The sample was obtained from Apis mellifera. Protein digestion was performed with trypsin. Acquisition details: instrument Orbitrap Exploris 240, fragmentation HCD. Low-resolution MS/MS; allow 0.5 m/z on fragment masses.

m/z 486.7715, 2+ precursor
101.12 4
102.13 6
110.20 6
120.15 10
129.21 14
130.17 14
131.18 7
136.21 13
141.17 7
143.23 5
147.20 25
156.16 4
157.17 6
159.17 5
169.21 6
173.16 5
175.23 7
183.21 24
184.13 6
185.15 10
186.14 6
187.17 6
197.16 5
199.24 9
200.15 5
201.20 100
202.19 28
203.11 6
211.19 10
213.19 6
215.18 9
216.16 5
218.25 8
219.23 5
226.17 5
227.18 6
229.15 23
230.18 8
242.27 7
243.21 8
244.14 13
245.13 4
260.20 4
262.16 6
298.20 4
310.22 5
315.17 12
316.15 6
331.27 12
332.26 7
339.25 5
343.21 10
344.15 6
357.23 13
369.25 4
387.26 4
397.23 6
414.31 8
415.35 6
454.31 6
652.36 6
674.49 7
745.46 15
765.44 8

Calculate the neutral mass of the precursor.
The expression (m/z − 1.00728) × 2 evaluates to 971.528 Da.

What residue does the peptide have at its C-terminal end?
K (lysine).

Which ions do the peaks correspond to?
y1 at 147.20; y2 at 218.25; y3 at 331.27; b2 at 229.15; b4 at 414.31; y1-H2O at 129.21; y1-NH3 at 130.17; b2-H2O at 211.19; b4-NH3 at 397.23; a2 at 201.20

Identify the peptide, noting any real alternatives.
  DLANEVLAK [almost certain, 99%]

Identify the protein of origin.
Laminin subunit beta-2 (LOC726736, A0A7M7H5U2), residues 1537 to 1545.

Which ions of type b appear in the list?
b2 and b4.

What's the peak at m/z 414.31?
At m/z 414.31: b4, corresponding to the first 4 residues (DLAN), charge 1+.

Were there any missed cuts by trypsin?
It has none.